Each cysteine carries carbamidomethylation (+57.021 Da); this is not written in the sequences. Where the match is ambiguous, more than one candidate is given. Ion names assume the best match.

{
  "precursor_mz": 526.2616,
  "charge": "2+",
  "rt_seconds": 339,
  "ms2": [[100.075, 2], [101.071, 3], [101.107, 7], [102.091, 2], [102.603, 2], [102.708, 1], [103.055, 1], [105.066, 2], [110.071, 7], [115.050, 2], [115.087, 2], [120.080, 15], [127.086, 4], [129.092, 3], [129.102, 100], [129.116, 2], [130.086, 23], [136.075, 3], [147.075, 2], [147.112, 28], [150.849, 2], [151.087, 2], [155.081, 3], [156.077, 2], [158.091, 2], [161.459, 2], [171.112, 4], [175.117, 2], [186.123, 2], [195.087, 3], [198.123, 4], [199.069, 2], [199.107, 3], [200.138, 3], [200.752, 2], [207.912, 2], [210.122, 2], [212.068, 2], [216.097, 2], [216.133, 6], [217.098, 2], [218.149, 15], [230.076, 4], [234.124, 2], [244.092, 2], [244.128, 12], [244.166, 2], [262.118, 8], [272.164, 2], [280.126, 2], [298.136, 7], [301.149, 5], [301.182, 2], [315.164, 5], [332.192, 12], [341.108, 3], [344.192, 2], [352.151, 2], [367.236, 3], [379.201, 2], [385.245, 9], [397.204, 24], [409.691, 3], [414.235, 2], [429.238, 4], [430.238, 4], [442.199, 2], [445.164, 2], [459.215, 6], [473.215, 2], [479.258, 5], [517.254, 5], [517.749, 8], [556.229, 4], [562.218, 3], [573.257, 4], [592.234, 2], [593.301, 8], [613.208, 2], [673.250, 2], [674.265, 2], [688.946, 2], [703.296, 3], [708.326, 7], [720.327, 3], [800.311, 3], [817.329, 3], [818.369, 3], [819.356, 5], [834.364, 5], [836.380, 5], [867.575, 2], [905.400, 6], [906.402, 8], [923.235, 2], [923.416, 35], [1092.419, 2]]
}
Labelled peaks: nothing assigned
Proposed peptide: no peptide assigned

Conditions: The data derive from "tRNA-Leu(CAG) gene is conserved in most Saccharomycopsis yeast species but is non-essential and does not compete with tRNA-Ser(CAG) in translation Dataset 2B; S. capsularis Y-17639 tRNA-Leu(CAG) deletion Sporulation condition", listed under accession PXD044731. Sample species: Saccharomycopsis capsularis. Conditions of this sample: strain: NRRL Y-17639; genotype: tRNA-Leu(CAG) deletion; material: cells; treatment: sporulation condition; medium: YM agar; time: 24 days at 25 °C. Proteins were digested with trypsin. Acquired on Q Exactive with HCD.